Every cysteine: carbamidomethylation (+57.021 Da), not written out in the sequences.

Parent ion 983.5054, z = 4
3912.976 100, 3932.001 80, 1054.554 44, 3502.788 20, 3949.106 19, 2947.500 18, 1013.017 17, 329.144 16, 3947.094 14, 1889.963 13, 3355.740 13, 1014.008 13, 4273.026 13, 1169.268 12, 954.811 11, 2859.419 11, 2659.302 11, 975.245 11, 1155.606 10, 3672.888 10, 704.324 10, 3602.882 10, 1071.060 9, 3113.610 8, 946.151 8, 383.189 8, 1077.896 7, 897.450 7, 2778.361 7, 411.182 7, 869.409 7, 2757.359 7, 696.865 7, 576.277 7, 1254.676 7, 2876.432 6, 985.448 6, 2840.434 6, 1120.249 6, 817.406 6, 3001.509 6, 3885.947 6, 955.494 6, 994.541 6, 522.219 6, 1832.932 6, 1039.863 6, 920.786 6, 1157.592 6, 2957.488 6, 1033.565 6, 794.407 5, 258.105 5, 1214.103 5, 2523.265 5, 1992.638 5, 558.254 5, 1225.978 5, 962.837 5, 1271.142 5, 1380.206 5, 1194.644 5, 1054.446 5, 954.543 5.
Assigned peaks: [(258.105, "b(2)"), (329.144, "b(3)"), (383.189, "int APDV"), (411.182, "b(4)-17"), (558.254, "b(5)-17"), (704.324, "b(6)"), (817.406, "b(7)"), (897.450, "b(16)(2+)"), (955.494, "y(17)-18(2+)"), (962.837, "y(26)(3+)"), (1013.017, "y(18)(2+)"), (1054.554, "y(10)"), (1155.606, "y(11)"), (1214.103, "b(21)(2+)"), (1254.676, "y(12)"), (1380.206, "b(24)-17(2+)"), (1889.963, "b(17)-17"), (2523.265, "b(22)-17"), (2659.302, "b(23)-18"), (2859.419, "b(25)-18"), (2957.488, "b(26)-17"), (3001.509, "y(27)"), (3602.882, "y(32)")]
Candidate: QEAVFEILDKPGETHVIPYEMLHVTPPMSAPDVLK
How sure: 0.90
Molecular formula: C179H280N42O53S2; Error: -0.6 ppm; Matched intensity: 31%; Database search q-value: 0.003; From protein: Sulfide:quinone oxidoreductase, mitochondrial (Sqor, Q9R112); Species: Mus musculus; Observed mass: 3929.992 Da

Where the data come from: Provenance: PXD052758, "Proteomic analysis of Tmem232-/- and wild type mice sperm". Sample source (organism): Mus musculus. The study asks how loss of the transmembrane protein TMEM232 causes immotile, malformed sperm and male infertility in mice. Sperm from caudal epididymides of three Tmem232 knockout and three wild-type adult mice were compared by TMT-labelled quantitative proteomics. Experimental condition: material: sperm from caudal epididymis; time: 8 weeks old; multiplexed genotypes: Tmem232 knockout and wild type. Protease used: trypsin. Instrument = timsTOF Pro. Processing: isotope clusters collapsed and converted to charge 1; other peaks left as measured.